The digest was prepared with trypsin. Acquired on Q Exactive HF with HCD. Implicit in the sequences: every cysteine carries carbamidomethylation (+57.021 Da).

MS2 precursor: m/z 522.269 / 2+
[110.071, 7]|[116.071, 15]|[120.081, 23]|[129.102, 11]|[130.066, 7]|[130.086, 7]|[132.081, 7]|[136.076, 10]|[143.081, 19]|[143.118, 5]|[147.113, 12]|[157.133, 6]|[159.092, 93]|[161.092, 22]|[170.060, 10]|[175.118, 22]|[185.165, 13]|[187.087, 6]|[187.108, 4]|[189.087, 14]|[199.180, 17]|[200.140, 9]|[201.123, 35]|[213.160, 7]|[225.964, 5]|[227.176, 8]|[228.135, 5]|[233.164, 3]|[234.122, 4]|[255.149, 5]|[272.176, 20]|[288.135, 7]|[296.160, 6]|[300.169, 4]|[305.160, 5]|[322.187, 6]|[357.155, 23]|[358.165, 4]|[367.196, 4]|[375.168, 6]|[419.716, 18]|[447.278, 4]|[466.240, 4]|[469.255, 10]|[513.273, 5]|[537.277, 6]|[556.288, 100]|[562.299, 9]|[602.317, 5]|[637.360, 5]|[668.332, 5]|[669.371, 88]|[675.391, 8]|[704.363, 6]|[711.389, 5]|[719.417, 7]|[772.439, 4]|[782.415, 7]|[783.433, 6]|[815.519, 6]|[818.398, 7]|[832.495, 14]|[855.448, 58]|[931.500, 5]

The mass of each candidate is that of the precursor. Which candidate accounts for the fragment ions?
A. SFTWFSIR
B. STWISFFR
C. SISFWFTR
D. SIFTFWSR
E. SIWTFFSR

Which one? B, STWISFFR. Series b and y, matched ions: 1 for A, 8 for B, 3 for C, 2 for D and 3 for E.

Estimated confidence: firm, 99%
Peak assignments:
  175.118 y1
  322.187 y2
  469.255 y3
  556.288 y4
  669.371 y5
  855.448 y6
  189.087 b2
  375.168 b3
  305.160 y2-NH3
  419.716 y6-NH3²⁺
  357.155 b3-H2O
  161.092 a2
  201.123 int IS
  272.176 int WI-CO
  288.135 int TW
  300.169 int WI
  120.081 F immonium
  159.092 W immonium